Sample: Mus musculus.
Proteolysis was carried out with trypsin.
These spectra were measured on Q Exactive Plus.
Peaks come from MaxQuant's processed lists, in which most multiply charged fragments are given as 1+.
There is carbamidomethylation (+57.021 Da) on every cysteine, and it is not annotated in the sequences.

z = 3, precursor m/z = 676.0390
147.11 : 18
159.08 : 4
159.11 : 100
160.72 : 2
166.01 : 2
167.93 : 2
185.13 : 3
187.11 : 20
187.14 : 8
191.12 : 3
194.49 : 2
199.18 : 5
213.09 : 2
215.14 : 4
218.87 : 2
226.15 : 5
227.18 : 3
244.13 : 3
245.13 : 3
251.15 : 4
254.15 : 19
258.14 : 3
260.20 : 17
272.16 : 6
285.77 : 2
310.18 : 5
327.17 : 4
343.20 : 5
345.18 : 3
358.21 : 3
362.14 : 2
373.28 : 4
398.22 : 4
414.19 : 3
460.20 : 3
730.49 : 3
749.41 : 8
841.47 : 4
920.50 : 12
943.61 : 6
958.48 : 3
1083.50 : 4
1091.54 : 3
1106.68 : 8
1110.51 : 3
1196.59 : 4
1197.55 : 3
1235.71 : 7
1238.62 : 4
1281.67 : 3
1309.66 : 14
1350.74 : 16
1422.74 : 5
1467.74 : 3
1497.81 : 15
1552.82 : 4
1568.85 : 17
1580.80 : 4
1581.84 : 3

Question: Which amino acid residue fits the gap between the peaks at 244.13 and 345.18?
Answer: The gap amounts to 101.05; the matching residue is threonine (T) at residue mass 101.05.

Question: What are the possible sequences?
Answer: SVGTLAFDEYGRPFLIIK
Match probability: 99%
Competing matches: none

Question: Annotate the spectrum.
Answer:
147.11  y1
260.20  y2
373.28  y3
187.14  y3 2+
730.49  y6
943.61  y8
1106.68  y9
1235.71  y10
1350.74  y11
1497.81  y12
749.41  y12 2+
1568.85  y13
841.47  y14 2+
920.50  y16 2+
187.11  b2
244.13  b3
345.18  b4
1083.50  b10
327.17  b4-H2O
159.11  a2
159.08  int(GT)
185.13  int(LA)
199.18  int(LI-CO)
215.14  int(TL)
227.18  int(LI)
254.15  int(GTL-H2O)
258.14  int(VGT)
272.16  int(GTL)
343.20  int(GTLA)
358.21  int(PFL)

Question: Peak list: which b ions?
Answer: b2, b3, b4 and b10.

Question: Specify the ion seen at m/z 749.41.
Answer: The ion observed at m/z 749.41 is y12 2+. It represents the last 12 residues (FDEYGRPFLIIK), charge 2+.

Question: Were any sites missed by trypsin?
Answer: None.

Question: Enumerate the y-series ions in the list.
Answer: y1, y2, y3, y6, y8, y9, y10, y11, y12, y13, y14 and y16.